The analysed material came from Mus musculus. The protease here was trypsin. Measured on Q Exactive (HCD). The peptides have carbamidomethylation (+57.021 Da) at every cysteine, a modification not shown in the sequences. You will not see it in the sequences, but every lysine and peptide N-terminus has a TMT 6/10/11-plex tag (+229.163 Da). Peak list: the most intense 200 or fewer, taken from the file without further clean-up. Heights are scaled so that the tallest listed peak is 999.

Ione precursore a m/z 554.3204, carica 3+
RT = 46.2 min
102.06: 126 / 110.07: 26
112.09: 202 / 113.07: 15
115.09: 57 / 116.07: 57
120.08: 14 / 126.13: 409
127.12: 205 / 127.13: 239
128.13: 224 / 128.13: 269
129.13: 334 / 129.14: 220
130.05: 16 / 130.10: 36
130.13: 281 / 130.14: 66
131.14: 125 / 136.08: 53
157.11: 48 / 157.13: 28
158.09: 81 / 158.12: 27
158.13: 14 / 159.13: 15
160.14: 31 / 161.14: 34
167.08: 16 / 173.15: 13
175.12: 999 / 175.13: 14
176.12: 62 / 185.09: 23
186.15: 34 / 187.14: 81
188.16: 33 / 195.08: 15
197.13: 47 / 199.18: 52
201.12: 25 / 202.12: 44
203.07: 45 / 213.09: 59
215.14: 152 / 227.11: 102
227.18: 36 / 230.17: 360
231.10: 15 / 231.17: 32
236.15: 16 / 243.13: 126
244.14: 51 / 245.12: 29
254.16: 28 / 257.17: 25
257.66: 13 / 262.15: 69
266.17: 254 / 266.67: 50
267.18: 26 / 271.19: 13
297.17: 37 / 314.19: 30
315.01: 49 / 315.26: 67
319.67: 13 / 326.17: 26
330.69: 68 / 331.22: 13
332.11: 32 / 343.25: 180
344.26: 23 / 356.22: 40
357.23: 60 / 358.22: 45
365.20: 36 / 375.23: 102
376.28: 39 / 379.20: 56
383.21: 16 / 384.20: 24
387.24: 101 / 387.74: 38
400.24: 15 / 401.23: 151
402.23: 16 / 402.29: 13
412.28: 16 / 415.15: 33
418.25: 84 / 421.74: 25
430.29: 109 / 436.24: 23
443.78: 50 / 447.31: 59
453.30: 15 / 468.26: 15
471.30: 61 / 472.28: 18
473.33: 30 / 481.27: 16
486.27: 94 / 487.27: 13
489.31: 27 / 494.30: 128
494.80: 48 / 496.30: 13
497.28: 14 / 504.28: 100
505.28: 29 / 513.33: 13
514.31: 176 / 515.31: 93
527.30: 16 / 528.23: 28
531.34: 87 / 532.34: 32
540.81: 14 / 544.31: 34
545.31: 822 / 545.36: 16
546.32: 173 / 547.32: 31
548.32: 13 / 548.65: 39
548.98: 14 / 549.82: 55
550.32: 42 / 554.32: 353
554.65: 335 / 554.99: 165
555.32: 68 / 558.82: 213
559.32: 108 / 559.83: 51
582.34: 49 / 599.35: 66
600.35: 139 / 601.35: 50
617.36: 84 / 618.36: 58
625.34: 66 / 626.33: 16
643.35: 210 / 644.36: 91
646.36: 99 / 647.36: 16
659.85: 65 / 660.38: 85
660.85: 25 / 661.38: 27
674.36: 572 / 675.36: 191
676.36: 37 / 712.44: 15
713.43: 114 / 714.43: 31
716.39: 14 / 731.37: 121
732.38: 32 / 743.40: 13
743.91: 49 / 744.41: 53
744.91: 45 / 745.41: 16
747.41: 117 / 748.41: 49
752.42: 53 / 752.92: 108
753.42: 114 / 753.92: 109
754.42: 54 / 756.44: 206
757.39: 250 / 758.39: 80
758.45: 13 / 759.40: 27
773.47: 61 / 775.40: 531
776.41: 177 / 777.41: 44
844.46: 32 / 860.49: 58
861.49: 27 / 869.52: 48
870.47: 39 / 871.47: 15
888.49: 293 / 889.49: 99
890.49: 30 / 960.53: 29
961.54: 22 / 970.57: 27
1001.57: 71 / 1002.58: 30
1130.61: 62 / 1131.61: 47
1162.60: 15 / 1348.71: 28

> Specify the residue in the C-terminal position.
Arginine (R)

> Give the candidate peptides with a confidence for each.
{"LSDETLLEISRR": 0.99}

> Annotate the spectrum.
102.06 Imm-E; 112.09 Imm-R-NH3; 126.13 reporter ion; 127.12 reporter ion; 127.13 reporter ion; 128.13 reporter ion; 128.13 reporter ion; 129.13 reporter ion; 129.14 reporter ion; 130.13 reporter ion; 130.14 reporter ion; 131.14 reporter ion; 157.11 y1-H2O; 158.09 y1-NH3; 175.12 y1; 176.12 y1 isotope; 187.14 TL-CO internal; 197.13 TL-H2O internal; 199.18 LL-CO internal; 201.12 IS internal; 203.07 SD internal; 213.09 ET-H2O internal; 215.14 TL internal; 227.18 LL internal; 230.17 cleaved tag; 231.10 ET internal; 231.17 cleaved tag isotope; 243.13 LE internal; 244.14 SR internal; 257.17 y4-H2O^2; 257.66 y4-NH3^2; 266.17 y4^2; 266.67 y4^2 isotope; 267.18 y4^2 2nd isotope; 314.19 y2-NH3; 315.26 a1; 330.69 y5^2; 331.22 y2; 332.11 SDE internal; 343.25 b1; 344.26 b1 isotope; 356.22 LLE internal; 357.23 ISR internal; 387.24 y6^2; 387.74 y6^2 isotope; 400.24 y3-H2O; 401.23 y3-NH3; 402.23 y3-NH3 isotope; 402.29 a2; 412.28 b2-H2O; 418.25 y3; 430.29 b2; 443.78 y7^2; 486.27 EISR internal; 487.27 EISR internal isotope; 494.30 y8^2; 494.80 y8^2 isotope; 513.33 y4-H2O; 514.31 y4-NH3; 515.31 y4-NH3 isotope; 527.30 b3-H2O; 531.34 y4; 532.34 y4 isotope; 545.31 b3; 546.32 b3 isotope; 547.32 b3 2nd isotope; 548.32 b3 3rd isotope; 548.65 p-NH3^3; 548.98 p-NH3^3 isotope; 549.82 y9-H2O^2; 550.32 y9-H2O^2 isotope; 554.32 p^3; 554.65 p^3 isotope; 554.99 p^3 2nd isotope; 555.32 p^3 3rd isotope; 558.82 y9^2; 559.32 y9^2 isotope; 559.83 y9^2 2nd isotope; 643.35 y5-NH3; 644.36 y5-NH3 isotope; 646.36 a4; 647.36 a4 isotope; 659.85 y11^2; 660.38 y5; 661.38 y5 isotope; 674.36 b4; 675.36 b4 isotope; 676.36 b4 2nd isotope; 747.41 a5; 748.41 a5 isotope; 756.44 y6-NH3; 757.39 b5-H2O; 758.39 b5-H2O isotope; 759.40 b5-H2O 2nd isotope; 773.47 y6; 775.40 b5; 776.41 b5 isotope; 777.41 b5 2nd isotope; 860.49 a6; 861.49 a6 isotope; 869.52 y7-NH3; 870.47 b6-H2O; 871.47 b6-H2O isotope; 888.49 b6; 889.49 b6 isotope; 890.49 b6 2nd isotope; 970.57 y8-NH3; 1001.57 b7; 1002.58 b7 isotope; 1130.61 b8; 1131.61 b8 isotope